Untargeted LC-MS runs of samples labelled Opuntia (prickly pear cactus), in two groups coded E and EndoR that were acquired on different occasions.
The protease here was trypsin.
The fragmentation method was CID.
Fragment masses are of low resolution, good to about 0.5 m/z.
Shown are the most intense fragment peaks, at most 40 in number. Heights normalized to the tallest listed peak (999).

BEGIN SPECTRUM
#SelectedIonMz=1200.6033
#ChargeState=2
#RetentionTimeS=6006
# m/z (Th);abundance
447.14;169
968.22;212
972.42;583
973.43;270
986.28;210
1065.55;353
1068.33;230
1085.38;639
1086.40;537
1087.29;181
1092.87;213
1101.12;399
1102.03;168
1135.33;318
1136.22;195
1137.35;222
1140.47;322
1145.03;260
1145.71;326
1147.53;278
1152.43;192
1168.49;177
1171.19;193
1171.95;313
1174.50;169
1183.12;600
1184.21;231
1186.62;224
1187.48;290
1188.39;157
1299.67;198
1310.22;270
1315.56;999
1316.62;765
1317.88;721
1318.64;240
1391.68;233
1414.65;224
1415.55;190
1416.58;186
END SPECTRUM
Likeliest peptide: AQAWGDEDLVETLNQLEEVLK
Confidence: fairly high
Chemical formula: C105H166N26O38
Precursor mass error: +2.7 ppm
Share of listed intensity explained: 43%
Bond coverage: 6 of 20
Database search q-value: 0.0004
Observed mass: 2399.192 Da
Residues the ladder does not order: A1-Q2, W4-L9, T12-L13, N14-K21
Peak identities: 968.22 is b9-H2O+, 972.42 is y8+, 973.43 is y8+ isotope, 986.28 is b9+, 1065.55 is y18++, 1068.33 is b10-NH3+, 1085.38 is b10+ or y9+, 1101.12 is y19++, 1168.49 is y10-H2O+, 1186.62 is y10+, 1315.56 is y11+, 1316.62 is y11+ isotope, 1414.65 is y12+, 1415.55 is y12+ isotope